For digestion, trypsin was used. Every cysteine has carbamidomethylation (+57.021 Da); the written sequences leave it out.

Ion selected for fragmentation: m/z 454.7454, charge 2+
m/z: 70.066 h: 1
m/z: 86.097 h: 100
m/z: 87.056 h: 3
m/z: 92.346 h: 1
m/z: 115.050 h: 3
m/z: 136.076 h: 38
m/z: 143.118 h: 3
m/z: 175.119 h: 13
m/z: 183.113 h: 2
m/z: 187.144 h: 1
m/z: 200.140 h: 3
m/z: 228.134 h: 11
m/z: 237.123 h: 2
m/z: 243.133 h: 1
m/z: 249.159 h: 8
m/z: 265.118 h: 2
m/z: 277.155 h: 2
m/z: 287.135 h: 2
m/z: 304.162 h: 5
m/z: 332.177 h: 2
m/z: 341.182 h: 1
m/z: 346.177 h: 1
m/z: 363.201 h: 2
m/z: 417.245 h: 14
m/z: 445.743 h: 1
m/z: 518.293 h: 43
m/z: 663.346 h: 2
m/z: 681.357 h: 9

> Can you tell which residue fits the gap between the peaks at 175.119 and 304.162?
The spacing comes out at 129.043. That corresponds to glutamate (E), residue mass 129.043.

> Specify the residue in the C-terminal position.
Arginine, written R.

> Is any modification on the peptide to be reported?
No, there is none to report.

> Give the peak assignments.
L/I immonium 86.10 | a2 87.06 | b2 115.05 | Y immonium 136.08 | y1 175.12 | a3 200.14 | b3 228.13 | int. YT-CO 237.12 | int. LE 243.13 | int. LY-CO 249.16 | int. YT 265.12 | int. LY 277.16 | y2-NH3 287.14 | y2 304.16 | y5-H2O^2 332.18 | y5^2 341.18 | y3 417.25 | parent-H2O^2 445.74 | y4 518.29 | y5-H2O 663.35 | y5 681.36

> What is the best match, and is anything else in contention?
GGLYTLER - 0.99